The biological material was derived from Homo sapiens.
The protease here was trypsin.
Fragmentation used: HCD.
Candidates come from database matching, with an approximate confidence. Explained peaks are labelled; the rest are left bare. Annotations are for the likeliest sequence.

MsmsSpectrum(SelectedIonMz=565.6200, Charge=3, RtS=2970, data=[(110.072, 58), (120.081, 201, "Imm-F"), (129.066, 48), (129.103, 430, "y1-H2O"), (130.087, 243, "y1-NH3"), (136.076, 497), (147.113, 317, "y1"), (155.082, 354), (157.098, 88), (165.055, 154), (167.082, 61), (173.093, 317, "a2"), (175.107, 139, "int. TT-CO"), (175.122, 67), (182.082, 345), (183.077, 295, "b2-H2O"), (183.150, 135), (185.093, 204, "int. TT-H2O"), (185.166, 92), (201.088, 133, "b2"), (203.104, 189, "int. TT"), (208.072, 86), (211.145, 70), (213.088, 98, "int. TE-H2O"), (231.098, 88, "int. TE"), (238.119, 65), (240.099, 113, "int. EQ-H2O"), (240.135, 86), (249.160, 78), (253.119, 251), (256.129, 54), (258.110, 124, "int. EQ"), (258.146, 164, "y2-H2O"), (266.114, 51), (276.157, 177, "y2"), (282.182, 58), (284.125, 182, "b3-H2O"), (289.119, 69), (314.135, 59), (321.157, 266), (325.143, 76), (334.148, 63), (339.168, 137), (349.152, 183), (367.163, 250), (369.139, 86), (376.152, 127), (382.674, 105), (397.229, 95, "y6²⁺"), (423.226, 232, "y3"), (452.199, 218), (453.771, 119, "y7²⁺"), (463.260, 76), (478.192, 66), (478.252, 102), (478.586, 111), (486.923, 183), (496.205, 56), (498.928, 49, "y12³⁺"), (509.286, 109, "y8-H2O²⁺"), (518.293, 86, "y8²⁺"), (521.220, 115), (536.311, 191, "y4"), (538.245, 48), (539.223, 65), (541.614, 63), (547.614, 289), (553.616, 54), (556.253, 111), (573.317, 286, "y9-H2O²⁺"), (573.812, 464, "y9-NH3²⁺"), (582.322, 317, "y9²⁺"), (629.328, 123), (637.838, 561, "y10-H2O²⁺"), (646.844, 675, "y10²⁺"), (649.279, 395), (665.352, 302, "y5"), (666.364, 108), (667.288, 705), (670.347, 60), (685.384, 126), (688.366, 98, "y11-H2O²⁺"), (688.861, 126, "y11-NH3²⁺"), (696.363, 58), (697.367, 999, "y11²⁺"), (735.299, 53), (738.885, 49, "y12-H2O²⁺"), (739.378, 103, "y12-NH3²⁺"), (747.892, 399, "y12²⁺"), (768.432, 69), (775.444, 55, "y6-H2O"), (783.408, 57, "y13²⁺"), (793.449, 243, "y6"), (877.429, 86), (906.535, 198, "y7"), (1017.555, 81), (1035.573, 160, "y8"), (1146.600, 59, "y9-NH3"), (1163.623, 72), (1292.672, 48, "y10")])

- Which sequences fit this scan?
  EATTEQQ(+0.98)LKELFEK [fairly confident, 90%]